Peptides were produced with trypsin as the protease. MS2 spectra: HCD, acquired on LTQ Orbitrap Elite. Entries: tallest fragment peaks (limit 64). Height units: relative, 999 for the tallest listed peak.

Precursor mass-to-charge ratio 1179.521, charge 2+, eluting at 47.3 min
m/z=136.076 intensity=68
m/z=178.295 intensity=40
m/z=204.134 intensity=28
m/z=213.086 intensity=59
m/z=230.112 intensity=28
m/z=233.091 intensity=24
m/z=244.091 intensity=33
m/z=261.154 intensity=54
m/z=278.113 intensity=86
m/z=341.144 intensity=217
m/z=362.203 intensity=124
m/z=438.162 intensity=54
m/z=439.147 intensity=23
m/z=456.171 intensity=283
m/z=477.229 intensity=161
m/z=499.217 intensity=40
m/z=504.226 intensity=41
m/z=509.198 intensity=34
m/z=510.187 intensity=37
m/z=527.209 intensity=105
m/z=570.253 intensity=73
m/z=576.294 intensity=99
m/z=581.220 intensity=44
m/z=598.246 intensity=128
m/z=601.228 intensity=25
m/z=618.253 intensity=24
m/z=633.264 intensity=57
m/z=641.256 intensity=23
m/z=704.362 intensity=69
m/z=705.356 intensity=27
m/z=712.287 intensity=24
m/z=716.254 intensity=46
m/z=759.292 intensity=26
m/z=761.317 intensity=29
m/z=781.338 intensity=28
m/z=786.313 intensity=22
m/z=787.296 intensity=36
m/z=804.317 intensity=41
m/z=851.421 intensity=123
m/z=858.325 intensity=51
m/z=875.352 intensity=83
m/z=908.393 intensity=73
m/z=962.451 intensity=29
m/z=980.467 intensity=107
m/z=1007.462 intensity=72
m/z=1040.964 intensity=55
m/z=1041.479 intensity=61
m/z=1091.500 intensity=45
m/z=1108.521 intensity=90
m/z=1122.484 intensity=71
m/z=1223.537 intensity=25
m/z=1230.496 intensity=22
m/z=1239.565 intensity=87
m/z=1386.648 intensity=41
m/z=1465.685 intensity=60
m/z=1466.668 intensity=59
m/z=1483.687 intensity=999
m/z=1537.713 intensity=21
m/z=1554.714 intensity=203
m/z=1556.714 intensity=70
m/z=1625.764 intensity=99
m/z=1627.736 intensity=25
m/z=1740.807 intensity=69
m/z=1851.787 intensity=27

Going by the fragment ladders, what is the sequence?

The 2+ precursor ion, m/z 1179.521, has neutral mass 2357.027 Da.

y series read C-terminus first; origin at water plus a proton (19.018):
y2 204.134: +185.116 = maybe G + K; order not shown
y3 261.154: +57.020 = G
y4 362.203: +101.049 = T
y5 477.229: +115.026 = D
y6 576.294: +99.065 = V
y7 704.362: +128.068 = Q
y8 851.421: +147.059 = F
y9 980.467: +129.046 = E
y10 1108.521: +128.054 = Q
y11 1239.565: +131.044 = M
y12 1386.648: +147.083 = F
y13 1483.687: +97.039 = P
y14 1554.714: +71.027 = A
y15 1625.764: +71.050 = A
y16 1740.807: +115.043 = D
Spacing between the final y ion and MH+: 617.23 = a gap of unknown composition

Series: b; read from: N-terminus; start: a proton (1.007):
b2 278.113: +277.106 = maybe N + Y; order not shown
b(n) 618.253: +340.140 = a gap of unknown composition
b(n) 804.317: +186.064 = maybe W, or A + D, or E + G; order not shown
b(n) 875.352: +71.035 = A

Combined: <gap 277.106><gap 340.140>DAAPFMQEFQVDTG<gap 185.116>. These steps give only the mass of each gap.

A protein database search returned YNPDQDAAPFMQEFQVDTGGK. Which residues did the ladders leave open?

The gap of 277.106 is YN, calculated 277.106.
The gap of 340.140 is PDQ, calculated 340.138.
The gap of 185.116 is GK, calculated 185.116.
Its calculated mass is 2357.027 Da, and the precursor gives 2357.027.

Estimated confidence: 99%
Fragment annotation: 1483.687 (y13), 456.171 (internal-PDQD), 341.144 (internal-PDQ), 1554.714 (y14), 477.229 (y5), 598.246 (internal-PDQDAA), 362.203 (y4), 851.421 (y8), 980.467 (y9), 527.209 (internal-PDQDA), 576.294 (y6), 1625.764 (y15), 1108.521 (y10), 1239.565 (y11), 278.113 (b2), 875.352 (b8), 704.362 (y7), 1740.807 (y16), 136.076 (imm(Y)), 1465.685 (y13-H2O), 1466.668 (y13-NH3), 213.086 (internal-PD), 633.264 (internal-PFMQE), 1040.964 (y19^2+), 261.154 (y3), 858.325 (b8-NH3), 716.254 (b6-NH3), 1091.500 (y10-NH3), 504.226 (internal-PFMQ), 804.317 (b7), 1386.648 (y12), 787.296 (b7-NH3), 244.091 (internal-DQ), 962.451 (y9-H2O), 204.134 (y2), 601.228 (b5-NH3), 618.253 (b5), 786.313 (b7-H2O), 1537.713 (y14-NH3)